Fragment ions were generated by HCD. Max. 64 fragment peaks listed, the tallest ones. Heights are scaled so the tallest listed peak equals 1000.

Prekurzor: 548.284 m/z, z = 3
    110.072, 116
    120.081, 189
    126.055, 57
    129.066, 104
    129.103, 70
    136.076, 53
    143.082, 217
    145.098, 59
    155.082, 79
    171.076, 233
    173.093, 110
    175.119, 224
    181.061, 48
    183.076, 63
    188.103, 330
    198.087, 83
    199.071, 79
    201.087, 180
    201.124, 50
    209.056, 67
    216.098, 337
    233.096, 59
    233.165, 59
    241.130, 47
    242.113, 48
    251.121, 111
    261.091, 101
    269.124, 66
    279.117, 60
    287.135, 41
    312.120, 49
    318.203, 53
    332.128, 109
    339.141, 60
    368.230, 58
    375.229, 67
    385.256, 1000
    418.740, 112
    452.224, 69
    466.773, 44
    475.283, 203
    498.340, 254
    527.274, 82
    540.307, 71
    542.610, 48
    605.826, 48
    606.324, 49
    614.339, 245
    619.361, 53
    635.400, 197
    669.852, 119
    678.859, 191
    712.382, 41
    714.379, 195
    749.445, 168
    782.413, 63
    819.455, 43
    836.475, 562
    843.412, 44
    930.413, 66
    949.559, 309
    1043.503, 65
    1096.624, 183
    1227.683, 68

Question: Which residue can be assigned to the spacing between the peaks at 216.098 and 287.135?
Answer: The difference is 71.037, which corresponds to alanine (A), residue mass 71.037.

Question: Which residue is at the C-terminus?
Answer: Arginine (R).

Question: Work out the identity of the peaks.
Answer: {"y3": 385.256, "y7": 836.475, "b2": 216.098, "a2": 188.103, "y8": 949.559, "y4": 498.340, "y10++": 614.339, "y1": 175.119, "y8++": 475.283, "y5": 635.400, "y12++": 714.379, "y11++": 678.859, "F immonium": 120.081, "y9": 1096.624, "internal AE": 201.087, "y6": 749.445, "y11-H2O++": 669.852, "H immonium": 110.072, "y7++": 418.740, "internal MF-CO": 251.121, "internal TA": 173.093, "internal AEM": 332.128, "internal EM": 261.091, "b2-H2O": 198.087, "b2-NH3": 199.071, "internal TA-H2O": 155.082, "y9-NH3++": 540.307, "internal LSNH": 452.224, "b3-H2O": 269.124, "internal AE-H2O": 183.076, "internal SNH": 339.141, "internal MF": 279.117, "internal TA-CO": 145.098, "internal EM-CO": 233.096, "y3-NH3": 368.230, "y5++": 318.203, "internal LS": 201.124, "y10-NH3++ isotope": 606.324, "parent-NH3+++": 542.610, "y10-NH3++": 605.826, "y8-NH3++": 466.773, "y7-NH3": 819.455, "b3": 287.135}

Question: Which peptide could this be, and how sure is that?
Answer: NTAEMFLSNHIPLR
Posterior probability: 99%
Close rivals: none close